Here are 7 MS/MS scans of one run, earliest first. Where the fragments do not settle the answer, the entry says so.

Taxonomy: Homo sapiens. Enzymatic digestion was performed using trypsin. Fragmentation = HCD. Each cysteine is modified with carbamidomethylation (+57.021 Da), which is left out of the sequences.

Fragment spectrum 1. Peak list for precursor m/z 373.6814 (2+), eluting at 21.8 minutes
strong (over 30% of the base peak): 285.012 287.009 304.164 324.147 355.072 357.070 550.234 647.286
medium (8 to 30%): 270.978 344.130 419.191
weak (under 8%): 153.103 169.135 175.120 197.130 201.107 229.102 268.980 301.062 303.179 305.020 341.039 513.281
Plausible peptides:
1. VPMDER	99%
Formula: C30H51N9O11S; Species: Homo sapiens; Precursor neutral mass: 745.348 Da
Marked peaks: a2 169.14, y1 175.12, b2 197.13, internal-PM-CO 201.11, internal-PM 229.10, y2 304.16, y5++ 324.15, internal-PMD 344.13, y3 419.19, y4 550.23, y5 647.29

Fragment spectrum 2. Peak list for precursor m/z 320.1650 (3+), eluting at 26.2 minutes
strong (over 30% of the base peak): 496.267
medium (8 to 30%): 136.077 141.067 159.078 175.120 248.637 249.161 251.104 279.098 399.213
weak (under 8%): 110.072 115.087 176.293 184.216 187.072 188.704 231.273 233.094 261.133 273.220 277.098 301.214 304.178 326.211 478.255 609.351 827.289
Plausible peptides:
1. ADYIPSHR	99%
Formula: C42H63N13O13; Species: Homo sapiens; Precursor neutral mass: 957.473 Da
Marked peaks: immonium H 110.07, immonium Y 136.08, a2 159.08, y1 175.12, b2 187.07, y4++ 248.64, internal-DY-CO 251.10, internal-DY 279.10, y3 399.21, y4-H2O 478.26, y4 496.27, y5 609.35

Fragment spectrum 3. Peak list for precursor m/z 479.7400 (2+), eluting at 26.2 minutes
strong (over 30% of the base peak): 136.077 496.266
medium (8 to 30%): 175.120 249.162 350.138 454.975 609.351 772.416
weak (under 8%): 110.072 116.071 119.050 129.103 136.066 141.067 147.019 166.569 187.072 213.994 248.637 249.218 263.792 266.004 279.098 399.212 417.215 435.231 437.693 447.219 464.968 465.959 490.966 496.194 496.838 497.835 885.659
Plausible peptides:
1. ADYIPSHR	90%
Formula: C42H63N13O13; Species: Homo sapiens; Precursor neutral mass: 957.465 Da
Marked peaks: immonium H 110.07, immonium Y 136.08, y1 175.12, b2 187.07, y4++ 248.64, internal-DY 279.10, b3 350.14, y3 399.21, y4 496.27, y5 609.35, y6 772.42

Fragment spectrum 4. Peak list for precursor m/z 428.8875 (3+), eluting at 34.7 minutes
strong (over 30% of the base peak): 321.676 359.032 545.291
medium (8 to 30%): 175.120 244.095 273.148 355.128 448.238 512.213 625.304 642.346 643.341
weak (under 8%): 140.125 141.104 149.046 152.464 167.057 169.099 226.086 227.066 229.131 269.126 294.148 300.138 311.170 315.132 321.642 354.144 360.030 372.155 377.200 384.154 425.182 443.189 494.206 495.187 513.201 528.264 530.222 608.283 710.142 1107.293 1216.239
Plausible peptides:
1. QDQASLPPAMAR	99%
Formula: C53H89N17O18S; Species: Homo sapiens; Precursor neutral mass: 1283.641 Da
Marked peaks: internal-PA-CO 141.10, internal-PA 169.10, y1 175.12, b2-H2O 226.09, b2-NH3 227.07, y2-NH3 229.13, b2 244.10, y5++ 273.15, internal-PAM 300.14, internal-DQA 315.13, y6++ 321.68, b3-H2O 354.14, b3-NH3 355.13, b3 372.16, y3 377.20, b4-H2O 425.18, b4 443.19, y4 448.24, b5-H2O 512.21, b5-NH3 513.20, y5-NH3 528.26, b5 530.22, y5 545.29, b6-H2O 625.30, y6 642.35

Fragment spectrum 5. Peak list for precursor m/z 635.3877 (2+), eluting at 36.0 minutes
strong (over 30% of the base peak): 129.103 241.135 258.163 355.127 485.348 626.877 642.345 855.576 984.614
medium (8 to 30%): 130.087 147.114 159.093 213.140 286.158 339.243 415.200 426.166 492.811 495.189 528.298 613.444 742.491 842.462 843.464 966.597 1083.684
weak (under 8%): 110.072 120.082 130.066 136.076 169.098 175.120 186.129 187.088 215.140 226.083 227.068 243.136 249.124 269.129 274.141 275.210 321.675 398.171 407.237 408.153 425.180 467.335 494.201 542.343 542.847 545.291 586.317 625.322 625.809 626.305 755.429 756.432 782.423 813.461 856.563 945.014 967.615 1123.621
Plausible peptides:
1. WVELEKPLKK	99%
Formula: C61H100N14O15; Species: Homo sapiens; Precursor neutral mass: 1268.761 Da
Marked peaks: y1-H2O 129.10, y1-NH3 130.09, y1 147.11, immonium W 159.09, internal-EL-CO 215.14, internal-EL 243.14, a2 258.16, y2 275.21, b2 286.16, internal-KPL 339.24, b3 415.20, y4-H2O 467.34, y4 485.35, y8++ 492.81, y9++ 542.34, y9++ isotope 542.85, y5 613.44, p-NH3++ 626.88, y6 742.49, y7 855.58, y8-H2O 966.60, y8 984.61, y9 1083.68

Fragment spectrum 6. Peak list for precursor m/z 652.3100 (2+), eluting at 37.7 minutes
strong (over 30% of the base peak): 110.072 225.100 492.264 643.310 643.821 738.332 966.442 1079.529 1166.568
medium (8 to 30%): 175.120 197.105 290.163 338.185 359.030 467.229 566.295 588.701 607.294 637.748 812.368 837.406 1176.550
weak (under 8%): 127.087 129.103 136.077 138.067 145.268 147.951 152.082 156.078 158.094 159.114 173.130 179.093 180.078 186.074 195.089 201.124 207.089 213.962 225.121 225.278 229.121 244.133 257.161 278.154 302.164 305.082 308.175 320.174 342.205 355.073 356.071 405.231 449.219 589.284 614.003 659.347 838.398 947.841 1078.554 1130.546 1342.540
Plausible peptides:
1. HSLEVMN(+0.98)SMVR	90%
Formula: C53H90N16O18S2; Species: Homo sapiens; Precursor neutral mass: 1302.605 Da
Marked peaks: immonium H 110.07, y1-NH3 158.09, internal-SL-CO 173.13, y1 175.12, a2 197.11, internal-SL 201.12, b2-H2O 207.09, b2 225.10, internal-EV 229.12, y2-NH3 257.16, b3-H2O 320.17, b3 338.19, internal-LEV 342.21, y3 405.23, b4-H2O 449.22, b4 467.23, y4 492.26, b5 566.30, y5-H2O 589.28, y5 607.29, p-H2O++ 643.31, y6 738.33, b7 812.37, y7 837.41, y8 966.44, y9 1079.53, y10 1166.57

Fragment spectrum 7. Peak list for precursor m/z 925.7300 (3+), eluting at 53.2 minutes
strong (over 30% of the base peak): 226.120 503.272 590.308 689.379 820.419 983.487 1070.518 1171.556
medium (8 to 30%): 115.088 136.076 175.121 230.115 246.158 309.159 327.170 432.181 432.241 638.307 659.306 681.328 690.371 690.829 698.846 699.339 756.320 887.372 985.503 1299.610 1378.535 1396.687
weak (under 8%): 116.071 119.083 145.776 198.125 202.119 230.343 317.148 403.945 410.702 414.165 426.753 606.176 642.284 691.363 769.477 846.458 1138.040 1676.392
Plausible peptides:
1. TQSDLNN(+0.98)MEDDDPQTSYMVSAWAR	70%
2. TQSDLN(+0.98)NMEDDDPQTSYMVSAWAR	15%
3. TQSDLNNMEDDDPQTSYMVSAWAR isolated at M+1	5%
Species: Homo sapiens; Precursor neutral mass: 2774.168 Da
Marked peaks (best match): immonium Y 136.08, y1 175.12, internal-PQ-CO 198.13, a2 202.12, internal-PQ 226.12, b2 230.12, y2 246.16, internal-PQT-H2O 309.16, b3 317.15, internal-PQT 327.17, b4-H2O 414.17, b4 432.18, y3 432.24, y4 503.27, y5 590.31, b6-NH3 642.28, b6 659.31, y6 689.38, y12++ 698.85, b7-H2O 756.32, y7 820.42, b8-H2O 887.37, y8 983.49, y9 1070.52, y10 1171.56, y11 1299.61, y12 1396.69